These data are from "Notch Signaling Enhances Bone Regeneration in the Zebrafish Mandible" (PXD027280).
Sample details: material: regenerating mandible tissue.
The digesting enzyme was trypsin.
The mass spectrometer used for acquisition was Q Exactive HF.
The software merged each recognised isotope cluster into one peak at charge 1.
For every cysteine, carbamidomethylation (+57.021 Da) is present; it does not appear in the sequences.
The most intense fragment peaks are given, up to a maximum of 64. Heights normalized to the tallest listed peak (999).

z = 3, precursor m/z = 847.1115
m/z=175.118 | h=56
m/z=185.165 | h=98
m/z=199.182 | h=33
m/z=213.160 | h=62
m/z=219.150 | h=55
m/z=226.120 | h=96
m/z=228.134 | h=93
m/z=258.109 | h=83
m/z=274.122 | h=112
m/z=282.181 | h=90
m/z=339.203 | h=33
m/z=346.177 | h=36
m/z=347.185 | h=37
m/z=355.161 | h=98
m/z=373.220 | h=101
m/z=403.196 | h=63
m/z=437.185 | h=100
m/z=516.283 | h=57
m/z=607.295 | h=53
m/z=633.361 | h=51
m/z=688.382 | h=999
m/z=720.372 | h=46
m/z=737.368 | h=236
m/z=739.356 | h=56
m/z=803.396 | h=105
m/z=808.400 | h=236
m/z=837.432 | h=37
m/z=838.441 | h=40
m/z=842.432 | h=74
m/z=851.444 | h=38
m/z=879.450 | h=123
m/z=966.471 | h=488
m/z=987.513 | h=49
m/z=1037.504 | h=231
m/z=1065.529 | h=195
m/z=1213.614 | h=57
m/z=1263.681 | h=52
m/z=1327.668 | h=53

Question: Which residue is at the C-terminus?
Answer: The residue is arginine (R).

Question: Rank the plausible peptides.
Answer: {"LVSIGYPQELLNFVYDPAFPTR": "secure, 99%"}

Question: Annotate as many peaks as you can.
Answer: y1 = 175.118 | y3 = 373.220 | y6 = 688.382 | y7 = 803.396 | y8 = 966.471 | y9 = 1065.529 | y12++ = 720.372 | y21++ = 1213.614 | b2 = 213.160 | b6 = 633.361 | b9 = 987.513 | b3-H2O = 282.181 | a2 = 185.165 | internal-PQ = 226.120 | internal-LN = 228.134 | internal-QE = 258.109 | internal-FPT = 346.177 | internal-PQE = 355.161

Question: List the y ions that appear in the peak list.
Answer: y1, y3, y6, y7, y8, y9, y12 and y21.

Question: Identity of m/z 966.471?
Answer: The annotation at m/z 966.471 is y8, which stands for the last 8 residues (YDPAFPTR), charge 1+.

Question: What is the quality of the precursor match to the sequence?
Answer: Calculation gives m/z 847.1126, hence an error of -1.3 ppm.

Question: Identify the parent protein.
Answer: Cytosolic purine 5'-nucleotidase (nt5c2a, A0A8M2B3I7), residues 90 to 111.